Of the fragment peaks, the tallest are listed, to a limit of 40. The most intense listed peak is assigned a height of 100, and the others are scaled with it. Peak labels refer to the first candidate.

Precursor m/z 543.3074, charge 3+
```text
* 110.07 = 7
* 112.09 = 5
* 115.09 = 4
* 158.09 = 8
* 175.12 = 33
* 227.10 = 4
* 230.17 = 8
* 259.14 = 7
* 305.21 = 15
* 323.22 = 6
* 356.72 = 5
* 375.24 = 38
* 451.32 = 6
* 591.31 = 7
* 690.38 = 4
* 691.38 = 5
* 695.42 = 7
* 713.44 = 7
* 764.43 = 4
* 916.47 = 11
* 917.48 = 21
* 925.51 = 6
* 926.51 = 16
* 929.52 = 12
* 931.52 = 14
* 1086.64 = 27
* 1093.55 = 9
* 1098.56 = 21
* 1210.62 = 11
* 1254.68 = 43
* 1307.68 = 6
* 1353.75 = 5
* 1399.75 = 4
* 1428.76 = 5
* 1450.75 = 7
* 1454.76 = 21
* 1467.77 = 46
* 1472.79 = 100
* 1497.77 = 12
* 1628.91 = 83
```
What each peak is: 175.12 (y_1), 375.24 (y_3), 591.31 (y_5), 690.38 (y_6), 916.47 (y_8), 356.72 (b_4++), 158.09 (y_1-NH3), 259.14 (y_2-NH3), 695.42 (b_4-NH3), 112.09 (imm R-NH3), 305.21 (intact tag)
Sequence: [TMTpro]-PPGRPEVTDVTR
Estimated confidence: 0.90
Mods: a TMTpro tag on the N-terminus; Formula: C64[13C]7H119N19[15N]2O22; Monoisotopic mass: 1626.9014 Da; Mass error: -0.6 ppm; Intensity explained: 21%; Bond coverage: 5 of 11; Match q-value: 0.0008; Neutral mass: 1626.900 Da; Peptide ends: one end was not made by the enzyme

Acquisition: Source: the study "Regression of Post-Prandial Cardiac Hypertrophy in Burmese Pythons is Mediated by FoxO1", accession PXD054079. Source species: Python bivittatus. Experimental condition: material: heart ventricle tissue; mixed: pooled feeding timepoints (TMT multiplex). Digested with trypsin. Acquired on Q Exactive HF-X. These are deconvoluted peaks, so an ion of higher charge, the precursor included, can appear at its 1+ m/z.